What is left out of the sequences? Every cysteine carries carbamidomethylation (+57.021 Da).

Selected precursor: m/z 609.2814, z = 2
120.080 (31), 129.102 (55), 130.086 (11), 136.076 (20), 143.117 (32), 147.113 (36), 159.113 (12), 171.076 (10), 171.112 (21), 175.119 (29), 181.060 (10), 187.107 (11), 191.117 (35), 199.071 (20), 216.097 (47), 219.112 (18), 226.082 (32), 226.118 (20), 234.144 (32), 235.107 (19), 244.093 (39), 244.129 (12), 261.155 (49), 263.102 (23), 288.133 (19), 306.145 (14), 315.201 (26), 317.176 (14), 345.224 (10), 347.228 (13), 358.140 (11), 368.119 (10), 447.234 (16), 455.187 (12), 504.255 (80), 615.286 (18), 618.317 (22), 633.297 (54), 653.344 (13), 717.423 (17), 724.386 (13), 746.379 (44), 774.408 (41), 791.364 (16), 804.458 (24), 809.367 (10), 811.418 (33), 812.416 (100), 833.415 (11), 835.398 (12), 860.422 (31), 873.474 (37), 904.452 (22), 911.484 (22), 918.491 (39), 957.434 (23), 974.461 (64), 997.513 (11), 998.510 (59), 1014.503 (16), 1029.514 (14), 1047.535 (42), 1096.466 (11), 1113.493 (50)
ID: NENNLEGWNK
Chance of being right: 0.99
Runners-up: nothing close
Modified residues: none
Formula: C51H76N16O19
Precursor error: +0.8 ppm
Intensity explained: 36%
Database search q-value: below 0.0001
Protein: UMP-CMP kinase (g.39679, A0A1B6EIT6)
Neutral mass: 1216.548 Da
Order taken from the database: N1-E2
Fragment assignments:
- 147.113: y1
- 261.155: y2
- 447.234: y3
- 504.255: y4
- 633.297: y5
- 746.379: y6
- 860.422: y7
- 974.461: y8
- 244.093: b2
- 358.140: b3
- 129.102: y1-H2O
- 130.086: y1-NH3
- 244.129: y2-NH3
- 615.286: y5-H2O
- 957.434: y8-NH3
- 226.082: b2-H2O
- 216.097: a2

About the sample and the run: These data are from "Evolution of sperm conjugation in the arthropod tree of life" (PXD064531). The sample: organism: Cuerna striata; material: spermatostyles (pooled from several males); extract: SDS-PAGE gel slice, in-gel tryptic digest; fraction: gel slice 4. Proteolysis was carried out with trypsin. MS used: Orbitrap Fusion Lumos.